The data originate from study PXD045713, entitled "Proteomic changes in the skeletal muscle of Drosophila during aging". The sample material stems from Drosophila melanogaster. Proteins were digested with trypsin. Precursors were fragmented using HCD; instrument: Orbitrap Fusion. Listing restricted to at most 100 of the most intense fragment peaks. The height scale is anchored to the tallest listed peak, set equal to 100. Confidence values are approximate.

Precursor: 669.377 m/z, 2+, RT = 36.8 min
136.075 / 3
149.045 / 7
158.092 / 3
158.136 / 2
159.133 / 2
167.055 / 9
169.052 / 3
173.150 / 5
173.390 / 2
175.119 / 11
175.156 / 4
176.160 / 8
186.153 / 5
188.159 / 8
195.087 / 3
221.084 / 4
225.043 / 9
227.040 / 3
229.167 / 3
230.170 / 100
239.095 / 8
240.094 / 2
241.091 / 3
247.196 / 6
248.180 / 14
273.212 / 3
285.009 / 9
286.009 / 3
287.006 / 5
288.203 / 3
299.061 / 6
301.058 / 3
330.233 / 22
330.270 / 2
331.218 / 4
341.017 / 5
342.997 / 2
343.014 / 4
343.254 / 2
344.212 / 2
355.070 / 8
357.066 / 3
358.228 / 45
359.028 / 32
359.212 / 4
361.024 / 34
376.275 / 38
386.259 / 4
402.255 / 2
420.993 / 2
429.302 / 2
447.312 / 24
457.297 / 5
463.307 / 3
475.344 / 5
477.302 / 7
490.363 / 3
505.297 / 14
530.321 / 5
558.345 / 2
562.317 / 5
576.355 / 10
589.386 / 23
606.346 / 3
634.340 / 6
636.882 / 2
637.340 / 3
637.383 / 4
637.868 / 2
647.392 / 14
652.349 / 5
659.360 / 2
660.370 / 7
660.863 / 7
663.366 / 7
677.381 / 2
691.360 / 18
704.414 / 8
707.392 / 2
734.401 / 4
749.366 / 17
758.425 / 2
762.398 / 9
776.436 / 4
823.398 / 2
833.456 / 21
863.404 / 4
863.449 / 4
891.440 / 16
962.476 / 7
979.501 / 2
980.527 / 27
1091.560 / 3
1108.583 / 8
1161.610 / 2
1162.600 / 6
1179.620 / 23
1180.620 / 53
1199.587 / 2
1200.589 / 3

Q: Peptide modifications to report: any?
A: Yes, the peptide is modified: a TMT 6/10/11-plex tag on the N-terminus and a TMT 6/10/11-plex tag on K8.

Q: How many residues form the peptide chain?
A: Its length is 8 residues.

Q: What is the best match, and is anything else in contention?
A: (+229.16)-QFGEAEAK(+229.16)
Probability: 0.99

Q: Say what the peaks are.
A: 376.275 y(1) | 447.312 y(2) | 576.355 y(3) | 647.392 y(4) | 776.436 y(5) | 833.456 y(6) | 980.527 y(7) | 358.228 b(1) | 505.297 b(2) | 562.317 b(3) | 691.360 b(4) | 762.398 b(5) | 891.440 b(6) | 962.476 b(7) | 429.302 y(2)-H2O | 558.345 y(3)-H2O | 758.425 y(5)-H2O | 330.233 a(1) | 477.302 a(2) | 663.366 a(4) | 734.401 a(5) | 863.449 a(6) | 660.370 precursor-H2O^2 | 660.863 precursor-NH3^2 | 230.170 cleaved tag

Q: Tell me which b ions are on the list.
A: b1, b2, b3, b4, b5, b6 and b7.

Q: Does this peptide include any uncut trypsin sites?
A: It has none.

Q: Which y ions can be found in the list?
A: y1, y2, y3, y4, y5, y6 and y7.

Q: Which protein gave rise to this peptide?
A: Iron-sulfur cluster assembly 2 homolog, mitochondrial (Dmel\CG13623, Q9VC65), residues 83 to 90.